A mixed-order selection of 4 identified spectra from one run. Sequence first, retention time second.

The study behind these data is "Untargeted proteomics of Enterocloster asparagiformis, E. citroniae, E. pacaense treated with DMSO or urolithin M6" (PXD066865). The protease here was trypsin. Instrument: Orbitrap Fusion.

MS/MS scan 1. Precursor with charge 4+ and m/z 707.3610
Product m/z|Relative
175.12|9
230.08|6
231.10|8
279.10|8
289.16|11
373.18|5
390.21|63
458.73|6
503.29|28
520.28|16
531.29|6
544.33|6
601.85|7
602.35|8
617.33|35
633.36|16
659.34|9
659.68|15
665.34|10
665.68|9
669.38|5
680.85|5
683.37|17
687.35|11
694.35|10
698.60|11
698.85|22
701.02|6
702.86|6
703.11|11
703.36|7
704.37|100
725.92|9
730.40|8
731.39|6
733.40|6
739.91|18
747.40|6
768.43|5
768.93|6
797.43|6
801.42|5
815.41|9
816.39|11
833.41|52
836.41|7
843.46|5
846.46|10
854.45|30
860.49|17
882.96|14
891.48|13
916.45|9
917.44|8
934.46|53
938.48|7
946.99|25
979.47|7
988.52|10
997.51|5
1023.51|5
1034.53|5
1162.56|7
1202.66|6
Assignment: YDKLLNLKVDYIGGDGQTESNITNR - 0.99
Marked peaks:
y6	704.37
y3	390.21
y8	934.46
y7	833.41
y5	617.33
b15++	854.45
y4	503.29
b17++	946.99
b12++	739.91
b11++	683.37
b7	860.49
b4	520.28
b5	633.36
b16++	882.96
y6-NH3	687.35
y2	289.16
precursor-H2O++++ isotope	703.11
b18-H2O++	988.52
b18+++	665.34
y1	175.12
y8-H2O	916.45
int. TE	231.10
y8-NH3	917.44
b10++ isotope	602.35
b2	279.10
precursor-H2O++++ 2nd isotope	703.36
b17-NH3++	938.48
b10++	601.85
b21++	1162.56
b12-NH3++	731.39
y8-H2O++	458.73
b9++	544.33
b10	1202.66
b13++ isotope	768.93
int. GGD	230.08
precursor-H2O++++	702.86
b6	747.40
b13++	768.43
b18++	997.51
b7-NH3	843.46
y3-NH3	373.18
Retention time: 97.6 min

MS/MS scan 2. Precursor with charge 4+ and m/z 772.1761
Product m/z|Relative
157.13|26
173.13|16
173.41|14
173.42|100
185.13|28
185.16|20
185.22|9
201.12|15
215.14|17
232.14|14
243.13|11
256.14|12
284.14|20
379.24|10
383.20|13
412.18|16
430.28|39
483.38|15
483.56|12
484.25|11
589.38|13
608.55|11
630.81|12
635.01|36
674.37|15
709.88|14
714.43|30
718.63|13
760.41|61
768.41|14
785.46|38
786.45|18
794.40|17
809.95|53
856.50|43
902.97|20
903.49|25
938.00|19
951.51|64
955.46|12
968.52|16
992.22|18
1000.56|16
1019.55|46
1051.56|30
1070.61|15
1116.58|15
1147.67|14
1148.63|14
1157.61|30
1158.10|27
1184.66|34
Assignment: IALSLKFPEANPWVTAAEKYAAGNIVVGR - 0.99
Marked peaks:
y18++	951.51
y15++	760.41
y16++	809.95
y10	1019.55
y9	856.50
y4	430.28
y8	785.46
b11	1184.66
y7	714.43
b2	185.13
a2	157.13
int. PW	284.14
int. LS-CO	173.13
int. PEAN	412.18
y13++	674.37
b10	1070.61
int. LS	201.12
y14++	709.88
y11	1147.67
y2	232.14
int. PWV	383.20
int. PW-CO	256.14
int. PWVT	484.25
Retention time: 144.7 min

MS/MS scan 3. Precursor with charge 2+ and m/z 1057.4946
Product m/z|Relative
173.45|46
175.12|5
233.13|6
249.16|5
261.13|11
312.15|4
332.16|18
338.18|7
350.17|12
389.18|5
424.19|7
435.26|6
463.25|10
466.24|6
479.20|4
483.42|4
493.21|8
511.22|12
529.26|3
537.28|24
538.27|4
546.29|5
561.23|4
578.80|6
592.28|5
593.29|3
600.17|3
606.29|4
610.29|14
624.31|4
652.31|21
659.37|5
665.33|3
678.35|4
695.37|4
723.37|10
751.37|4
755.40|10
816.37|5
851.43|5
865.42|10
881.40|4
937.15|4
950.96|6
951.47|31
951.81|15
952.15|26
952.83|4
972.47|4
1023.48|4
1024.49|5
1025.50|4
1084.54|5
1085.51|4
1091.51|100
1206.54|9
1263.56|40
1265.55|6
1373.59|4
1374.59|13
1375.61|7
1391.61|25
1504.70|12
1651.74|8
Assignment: VSYIM(ox)IQGDPENVDAQYR - 0.99
Marked peaks:
y9	1091.51
y11	1263.56
y12	1391.61
y4	537.28
y5	652.31
b3-H2O	332.16
b5	610.29
y12-NH3	1374.59
y13	1504.70
int. SYIM(ox)	511.22
b3	350.17
int. IM(ox)	261.13
y7	865.42
b4	463.25
b6	723.37
y10	1206.54
y14	1651.74
y2	338.18
int. YIM(ox)	424.19
y3	466.24
a4	435.26
int. IM(ox)-CO	233.13
int. M(ox)IQ	389.18
y1	175.12
b5-H2O	592.28
b5-CH4SO	546.29
b7	851.43
b9 isotope	1024.49
b6-CH4SO	659.37
b9	1023.48
y12-H2O	1373.59
precursor-CH4SO++	1025.50
y6	751.37
Retention time: 96.4 min

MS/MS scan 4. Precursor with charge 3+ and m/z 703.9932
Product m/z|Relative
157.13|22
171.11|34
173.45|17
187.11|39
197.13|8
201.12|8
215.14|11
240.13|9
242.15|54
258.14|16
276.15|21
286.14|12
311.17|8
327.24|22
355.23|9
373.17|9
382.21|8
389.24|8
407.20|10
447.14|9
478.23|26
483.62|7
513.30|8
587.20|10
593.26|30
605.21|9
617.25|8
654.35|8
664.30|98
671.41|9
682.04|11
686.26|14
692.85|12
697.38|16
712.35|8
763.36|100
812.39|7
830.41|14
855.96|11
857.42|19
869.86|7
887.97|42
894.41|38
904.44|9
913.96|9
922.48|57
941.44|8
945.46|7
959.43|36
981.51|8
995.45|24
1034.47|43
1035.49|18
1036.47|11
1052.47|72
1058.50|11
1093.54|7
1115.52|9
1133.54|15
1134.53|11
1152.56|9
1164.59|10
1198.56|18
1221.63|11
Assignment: VAAISASDDEVGTMVADAMEK - 0.99
Marked peaks:
y7	763.36
y6	664.30
y10	1052.47
b3	242.15
y10-H2O	1034.47
y8	894.41
b10	959.43
b2	171.11
y5	593.26
y4	478.23
y9	995.45
a4	327.24
y2	276.15
b13-H2O	1198.56
y2-H2O	258.14
y11-H2O	1133.54
int. EVG	286.14
b11	1058.50
y3	407.20
b12	1115.52
b4	355.23
int. IS	201.12
b6	513.30
b9-H2O	812.39
y17-NH3++	869.86
Retention time: 121.3 min